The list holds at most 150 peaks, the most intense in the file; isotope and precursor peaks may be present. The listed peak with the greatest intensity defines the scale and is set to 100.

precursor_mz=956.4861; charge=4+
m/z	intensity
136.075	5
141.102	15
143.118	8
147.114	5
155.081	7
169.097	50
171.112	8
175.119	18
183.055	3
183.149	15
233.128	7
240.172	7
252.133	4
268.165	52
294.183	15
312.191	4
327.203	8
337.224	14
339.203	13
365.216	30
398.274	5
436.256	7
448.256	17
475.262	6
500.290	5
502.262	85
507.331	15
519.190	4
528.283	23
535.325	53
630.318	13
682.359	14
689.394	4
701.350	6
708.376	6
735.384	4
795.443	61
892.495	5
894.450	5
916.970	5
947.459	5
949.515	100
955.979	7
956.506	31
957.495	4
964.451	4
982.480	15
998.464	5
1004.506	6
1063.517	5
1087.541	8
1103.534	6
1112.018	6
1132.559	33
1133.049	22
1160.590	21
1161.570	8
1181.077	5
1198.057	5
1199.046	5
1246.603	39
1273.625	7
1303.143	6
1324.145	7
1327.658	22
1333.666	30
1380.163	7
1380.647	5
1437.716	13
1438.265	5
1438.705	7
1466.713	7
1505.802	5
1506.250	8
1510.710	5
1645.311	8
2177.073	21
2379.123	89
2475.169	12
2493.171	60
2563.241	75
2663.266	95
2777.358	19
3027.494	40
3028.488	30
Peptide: APVPAVPYPGPLTALDSNVM[+15.9949]CAQPTERGLVGVENCLK
Est. probability: 0.80
Other contenders: APVPAVPYPGPLTALDSNVMCAQP[+15.9949]TERGLVGVENCLK - 0.10
Too few site-determining ions to place the modification firmly.
From protein: Esterase B1-like (LOC113502887, A0A7E5WJF2)
Neutral mass: 3821.915 Da
Assignments (best match):
| m/z | ion |
|---|---|
| 147.114 | y1 |
| 982.480 | y18++ |
| 2177.073 | y20 |
| 1132.559 | y21++ |
| 2379.123 | y22 |
| 1246.603 | y23++ |
| 2563.241 | y24 |
| 2777.358 | y26 |
| 1437.716 | y27++ |
| 169.097 | b2 |
| 268.165 | b3 |
| 365.216 | b4 |
| 436.256 | b5 |
| 535.325 | b6 |
| 795.443 | b8 |
| 892.495 | b9 |
| 949.515 | b10 |
| 2475.169 | y23-NH3 |
| 1273.625 | y24-NH3++ |
| 1324.145 | y25-NH3++ |
| 1506.250 | y29-NH3++ |
| 141.102 | a2 |
| 240.172 | a3 |
| 337.224 | a4 |
| 507.331 | a6 |
| 143.118 | int AV-CO |
| 155.081 | int PG |
| 171.112 | int AV |
| 252.133 | int PGP |
| 294.183 | int PVP |
| 312.191 | int PLT |
| 327.203 | int GLVG |
| 528.283 | int PAVPY |
| 136.075 | immonium Y |

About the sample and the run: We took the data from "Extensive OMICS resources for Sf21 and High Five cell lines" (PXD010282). Species listed for the study: Spodoptera frugiperda and Trichoplusia ni. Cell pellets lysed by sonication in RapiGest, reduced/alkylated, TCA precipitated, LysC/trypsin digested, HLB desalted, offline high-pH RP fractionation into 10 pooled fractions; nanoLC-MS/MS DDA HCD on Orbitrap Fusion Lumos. Sample conditions: strain: High Five; material: cells; extract: tryptic peptides, high pH reversed-phase prefractionated; method: MaxQuant Andromeda peak list, HCD FTMS. Protease: trypsin. The peak lists were processed by MaxQuant, which moves fragments of known charge to their 1+ m/z.